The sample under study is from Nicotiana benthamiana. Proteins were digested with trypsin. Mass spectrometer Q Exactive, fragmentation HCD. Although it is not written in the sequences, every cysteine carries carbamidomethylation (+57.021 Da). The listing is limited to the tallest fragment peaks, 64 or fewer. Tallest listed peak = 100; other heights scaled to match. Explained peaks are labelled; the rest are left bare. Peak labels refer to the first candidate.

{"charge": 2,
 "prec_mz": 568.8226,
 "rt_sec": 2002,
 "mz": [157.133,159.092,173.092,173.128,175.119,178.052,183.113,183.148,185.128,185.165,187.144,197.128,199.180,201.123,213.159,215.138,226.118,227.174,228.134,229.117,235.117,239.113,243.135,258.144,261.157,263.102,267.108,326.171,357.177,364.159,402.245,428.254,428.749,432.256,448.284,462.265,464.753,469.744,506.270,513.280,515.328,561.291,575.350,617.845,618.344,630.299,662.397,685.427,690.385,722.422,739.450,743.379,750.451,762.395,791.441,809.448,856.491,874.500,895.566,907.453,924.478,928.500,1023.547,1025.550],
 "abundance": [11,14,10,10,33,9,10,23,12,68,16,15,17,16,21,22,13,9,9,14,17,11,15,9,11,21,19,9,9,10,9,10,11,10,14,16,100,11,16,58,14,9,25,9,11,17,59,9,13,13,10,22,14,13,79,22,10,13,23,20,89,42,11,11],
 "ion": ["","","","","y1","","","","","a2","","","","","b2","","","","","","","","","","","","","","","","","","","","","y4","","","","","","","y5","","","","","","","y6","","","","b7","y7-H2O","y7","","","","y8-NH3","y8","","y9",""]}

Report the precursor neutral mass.
1135.631 Da, obtained as 2 × (m/z − 1.00728).

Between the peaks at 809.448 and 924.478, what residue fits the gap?
Gap of 115.030 observed, consistent with residue mass 115.027 for aspartate (D).

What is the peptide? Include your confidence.
* LVDSFISSLR [90%]

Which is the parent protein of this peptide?
Anaphase-promoting complex subunit 2 (LOC104212090, A0A1U7V3N8, Nicotiana sylvestris), residues 403 to 412; the same sequence is also encoded elsewhere (other genes: 1).

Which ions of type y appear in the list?
y1, y4, y5, y6, y7, y8 and y9.

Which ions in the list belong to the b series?
b2 and b7.